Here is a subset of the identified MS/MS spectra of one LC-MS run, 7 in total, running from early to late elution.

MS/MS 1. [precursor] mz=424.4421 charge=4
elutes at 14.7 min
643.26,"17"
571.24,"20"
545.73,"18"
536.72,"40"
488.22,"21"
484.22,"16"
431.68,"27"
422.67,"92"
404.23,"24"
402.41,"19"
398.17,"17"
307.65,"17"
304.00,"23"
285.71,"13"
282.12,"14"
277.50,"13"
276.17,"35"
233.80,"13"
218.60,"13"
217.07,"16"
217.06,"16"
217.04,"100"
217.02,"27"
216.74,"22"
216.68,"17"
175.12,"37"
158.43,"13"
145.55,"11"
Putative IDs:
* EQHQHSDLDSNQTR	good
PTMs: none; Mass error: -0.7 ppm; Share of listed intensity explained: 44%
Peaks accounted for: 422.67 [b(7)-H2O++] | 536.72 [b(9)-H2O++] | 175.12 [y(1)+] | 276.17 [y(2)+] | 431.68 [b(7)++] | 404.23 [y(3)+] | 488.22 [b(8)++] | 545.73 [b(9)++] | 643.26 [b(5)-NH3+]

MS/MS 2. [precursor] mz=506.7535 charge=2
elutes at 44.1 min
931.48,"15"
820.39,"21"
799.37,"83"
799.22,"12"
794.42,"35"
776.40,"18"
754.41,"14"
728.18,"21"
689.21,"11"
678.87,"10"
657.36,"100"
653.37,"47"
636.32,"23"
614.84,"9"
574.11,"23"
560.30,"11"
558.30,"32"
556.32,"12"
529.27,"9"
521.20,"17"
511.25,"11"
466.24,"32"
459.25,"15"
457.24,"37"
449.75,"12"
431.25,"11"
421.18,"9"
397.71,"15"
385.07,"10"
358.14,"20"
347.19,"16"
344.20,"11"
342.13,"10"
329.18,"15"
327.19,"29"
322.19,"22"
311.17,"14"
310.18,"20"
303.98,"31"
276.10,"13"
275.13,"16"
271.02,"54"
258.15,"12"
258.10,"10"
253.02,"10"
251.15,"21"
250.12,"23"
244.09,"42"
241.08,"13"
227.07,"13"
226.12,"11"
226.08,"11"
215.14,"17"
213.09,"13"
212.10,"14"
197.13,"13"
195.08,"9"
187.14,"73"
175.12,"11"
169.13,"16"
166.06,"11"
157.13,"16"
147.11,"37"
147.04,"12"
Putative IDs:
* EETPVFYK	firm
PTMs: none; Mass error: +1.1 ppm; Share of listed intensity explained: 16%
Peaks accounted for: 653.37 [y(5)+] | 147.11 [y(1)+] | 457.24 [y(3)+] | 327.19 [y(5)++] | 310.18 [y(2)+] | 754.41 [y(6)+] | 241.08 [b(2)-H2O+] | 556.32 [y(4)+] | 342.13 [b(3)-H2O+]

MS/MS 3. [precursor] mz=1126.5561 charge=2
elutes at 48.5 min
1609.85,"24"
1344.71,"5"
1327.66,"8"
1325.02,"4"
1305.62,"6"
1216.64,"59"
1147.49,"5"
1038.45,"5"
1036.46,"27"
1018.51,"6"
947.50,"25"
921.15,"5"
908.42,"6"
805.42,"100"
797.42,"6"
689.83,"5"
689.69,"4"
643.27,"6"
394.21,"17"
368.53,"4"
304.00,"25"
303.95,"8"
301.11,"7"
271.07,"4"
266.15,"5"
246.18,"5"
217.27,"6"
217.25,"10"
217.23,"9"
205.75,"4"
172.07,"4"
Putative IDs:
* GNELGGDPPAQPTAPSTTSEVVK	good
PTMs: none; Mass error: +0.4 ppm; Share of listed intensity explained: 74%
Peaks accounted for: 805.42 [y(16)++] | 1216.64 [y(12)+] | 1036.46 [b(11)+] | 947.50 [y(9)+] | 1609.85 [y(16)+] | 394.21 [internal PPAQ] | 1327.66 [y(13)-NH3+] | 301.11 [b(3)+] | 908.42 [b(10)+] | 1305.62 [b(14)+] | 643.27 [b(7)+] | 266.15 [internal PPA] | 1344.71 [y(13)+] | 246.18 [y(2)+] | 172.07 [b(2)+]

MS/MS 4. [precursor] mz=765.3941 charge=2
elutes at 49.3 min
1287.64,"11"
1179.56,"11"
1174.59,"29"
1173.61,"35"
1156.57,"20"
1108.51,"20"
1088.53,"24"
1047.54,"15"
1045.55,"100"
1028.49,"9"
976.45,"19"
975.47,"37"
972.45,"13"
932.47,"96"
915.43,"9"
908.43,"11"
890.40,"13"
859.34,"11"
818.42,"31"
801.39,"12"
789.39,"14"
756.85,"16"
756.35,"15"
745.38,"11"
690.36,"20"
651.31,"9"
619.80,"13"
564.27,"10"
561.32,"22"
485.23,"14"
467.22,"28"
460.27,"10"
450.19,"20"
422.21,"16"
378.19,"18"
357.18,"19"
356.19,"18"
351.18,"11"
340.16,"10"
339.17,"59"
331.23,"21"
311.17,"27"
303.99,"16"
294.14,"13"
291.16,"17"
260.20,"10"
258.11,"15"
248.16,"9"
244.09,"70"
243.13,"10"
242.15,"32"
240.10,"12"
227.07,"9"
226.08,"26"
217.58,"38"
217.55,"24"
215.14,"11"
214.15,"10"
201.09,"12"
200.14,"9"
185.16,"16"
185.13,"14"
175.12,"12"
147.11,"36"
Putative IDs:
* ENLQLNQETEAIK	firm
PTMs: none; Mass error: +0.2 ppm; Share of listed intensity explained: 56%
Peaks accounted for: 1045.55 [y(9)+] | 932.47 [y(8)+] | 244.09 [b(2)+] | 339.17 [b(3)-H2O+] | 147.11 [y(1)+] | 1173.61 [y(10)+] | 242.15 [internal LQ] | 818.42 [y(7)+] | 467.22 [b(4)-H2O+] | 226.08 [b(2)-H2O+] | 561.32 [y(5)+] | 331.23 [y(3)+] | 1156.57 [y(10)-NH3+] | 690.36 [y(6)+] | 357.18 [b(3)+] | 356.19 [internal NLQ] | 258.11 [internal QE] | 485.23 [b(4)+] | 185.13 [internal AI] | 801.39 [y(7)-NH3+] | 240.10 [internal QE-H2O] | 201.09 [internal EA] | 214.15 [internal LQ-CO] | 260.20 [y(2)+] | 460.27 [y(4)+] | 915.43 [y(8)-NH3+] | 227.07 [b(2)-NH3+]

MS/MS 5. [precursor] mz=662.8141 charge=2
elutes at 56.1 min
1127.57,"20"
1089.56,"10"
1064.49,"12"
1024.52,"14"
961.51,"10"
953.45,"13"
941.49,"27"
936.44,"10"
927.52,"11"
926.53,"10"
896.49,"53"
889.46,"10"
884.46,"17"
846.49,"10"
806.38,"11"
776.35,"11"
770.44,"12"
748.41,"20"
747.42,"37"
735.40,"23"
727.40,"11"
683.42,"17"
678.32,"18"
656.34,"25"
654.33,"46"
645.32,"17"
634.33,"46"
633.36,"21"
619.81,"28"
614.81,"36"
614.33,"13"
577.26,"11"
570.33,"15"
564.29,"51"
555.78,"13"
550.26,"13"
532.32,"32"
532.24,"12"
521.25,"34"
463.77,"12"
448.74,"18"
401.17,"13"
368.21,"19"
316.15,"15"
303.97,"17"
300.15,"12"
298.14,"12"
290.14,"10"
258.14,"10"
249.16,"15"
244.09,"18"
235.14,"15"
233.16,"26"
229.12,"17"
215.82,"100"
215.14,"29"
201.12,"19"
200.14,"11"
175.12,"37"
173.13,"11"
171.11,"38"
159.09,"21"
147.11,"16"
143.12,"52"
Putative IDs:
* ELEFQQM[Oxidation]LDR	good
PTMs: oxidation on M7; Mass error: +0.6 ppm; Share of listed intensity explained: 10%
Peaks accounted for: 175.12 [y(1)+] | 215.14 [a(2)+] | 678.32 [y(5)+] | 953.45 [y(7)+] | 550.26 [y(4)+] | 806.38 [y(6)+] | 290.14 [y(2)+]

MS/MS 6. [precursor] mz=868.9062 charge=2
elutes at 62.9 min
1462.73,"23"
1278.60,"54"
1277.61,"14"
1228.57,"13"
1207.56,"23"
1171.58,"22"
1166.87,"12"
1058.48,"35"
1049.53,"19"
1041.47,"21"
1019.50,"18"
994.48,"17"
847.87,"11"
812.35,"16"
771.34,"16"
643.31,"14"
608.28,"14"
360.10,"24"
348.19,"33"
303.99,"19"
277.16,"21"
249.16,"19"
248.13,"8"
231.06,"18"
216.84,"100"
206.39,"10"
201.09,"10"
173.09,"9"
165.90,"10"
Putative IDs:
* EAYTTLSSLYGEM[Oxidation]QK	good
PTMs: oxidation on M13; Mass error: +0.2 ppm; Share of listed intensity explained: 20%
Peaks accounted for: 1058.48 [y(9)+] | 1171.58 [y(10)+] | 1041.47 [y(9)-NH3+] | 771.34 [y(6)+] | 608.28 [y(5)+] | 201.09 [b(2)+] | 173.09 [a(2)+]

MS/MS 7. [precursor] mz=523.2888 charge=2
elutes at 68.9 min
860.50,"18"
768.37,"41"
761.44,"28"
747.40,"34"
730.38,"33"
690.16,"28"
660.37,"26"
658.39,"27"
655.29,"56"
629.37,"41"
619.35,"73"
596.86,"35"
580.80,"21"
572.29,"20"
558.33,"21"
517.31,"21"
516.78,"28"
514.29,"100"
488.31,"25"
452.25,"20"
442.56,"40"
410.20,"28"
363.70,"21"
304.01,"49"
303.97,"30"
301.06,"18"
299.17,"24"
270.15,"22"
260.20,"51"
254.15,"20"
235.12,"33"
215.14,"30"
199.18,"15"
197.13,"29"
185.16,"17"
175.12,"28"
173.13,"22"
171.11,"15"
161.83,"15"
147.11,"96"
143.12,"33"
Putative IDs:
* QGLQMDILK	firm
PTMs: none; Mass error: -0.7 ppm; Share of listed intensity explained: 47%
Peaks accounted for: 514.29 [prec-H2O++] | 147.11 [y(1)+] | 619.35 [y(5)+] | 655.29 [b(6)-H2O+] | 260.20 [y(2)+] | 768.37 [b(7)-H2O+] | 747.40 [y(6)+] | 143.12 [internal GL-CO] | 730.38 [y(6)-NH3+] | 410.20 [b(4)-NH3+] | 488.31 [y(4)+] | 299.17 [b(3)+] | 860.50 [y(7)+] | 171.11 [internal GL]

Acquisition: The sample was sourced from Bos taurus. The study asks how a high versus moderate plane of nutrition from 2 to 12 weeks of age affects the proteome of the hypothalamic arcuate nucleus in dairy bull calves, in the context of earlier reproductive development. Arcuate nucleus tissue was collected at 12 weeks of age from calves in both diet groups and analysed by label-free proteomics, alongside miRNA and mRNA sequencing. Proteolysis: trypsin. Which instrument and fragmentation? Q Exactive HF and HCD.